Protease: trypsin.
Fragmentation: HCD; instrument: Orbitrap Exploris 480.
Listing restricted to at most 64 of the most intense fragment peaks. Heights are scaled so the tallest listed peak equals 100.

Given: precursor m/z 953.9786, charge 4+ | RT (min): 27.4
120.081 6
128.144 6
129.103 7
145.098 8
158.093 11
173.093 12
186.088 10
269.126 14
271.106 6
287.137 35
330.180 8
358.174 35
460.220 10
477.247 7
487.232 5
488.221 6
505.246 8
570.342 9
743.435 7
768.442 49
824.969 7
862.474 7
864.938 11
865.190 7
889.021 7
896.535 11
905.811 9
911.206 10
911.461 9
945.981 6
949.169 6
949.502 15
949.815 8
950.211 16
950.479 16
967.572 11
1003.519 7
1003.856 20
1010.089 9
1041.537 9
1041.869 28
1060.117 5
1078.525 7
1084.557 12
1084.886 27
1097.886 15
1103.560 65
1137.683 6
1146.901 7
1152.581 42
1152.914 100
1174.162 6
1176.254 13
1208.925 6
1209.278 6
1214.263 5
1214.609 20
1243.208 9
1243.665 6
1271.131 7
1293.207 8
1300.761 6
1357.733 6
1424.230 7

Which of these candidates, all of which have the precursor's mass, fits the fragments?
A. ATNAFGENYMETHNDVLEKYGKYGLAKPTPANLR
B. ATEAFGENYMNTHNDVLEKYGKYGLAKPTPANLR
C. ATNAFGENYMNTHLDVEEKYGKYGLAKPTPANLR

Choice A (ATNAFGENYMETHNDVLEKYGKYGLAKPTPANLR).

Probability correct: 99%
Peak identities: y(30)^3 iso1 1152.914 | y(29)^3 1103.560 | y(7) 768.442 | y(30)^3 1152.581 | b(3) 287.137 | b(4) 358.174 | y(27)^3 iso1 1041.869 | y(28)^3 iso1 1084.886 | y(26)^3 iso1 1003.856 | y(25)^3 iso1 949.502 | b(3)-18 269.126 | y(31)^3 1176.254 | b(2) 173.093 | y(28)^3 1084.557 | y(1)-17 158.093 | y(9) 967.572 | y(8) 896.535 | NA internal 186.088 | y(18)^2 1010.089 | y(27)^3 1041.537 | y(5) 570.342 | b(5) 505.246 | y(23)^2 1293.207 | a(4) 330.180 | a(2) 145.098 | y(14)^2 743.435 | y(15)^2 824.969 | y(26)^3 1003.519 | y(23)^3 862.474 | y(16)^2 889.021 | a(5) 477.247 | imm F 120.081 | y(12) 1300.761 | y(25)^3 949.169 | b(5)-17 488.221 | y(11) 1137.683 | y(24)^2 1357.733 | y(21)^2 1174.162 | y(32)^3 1214.263 | b(5)-18 487.232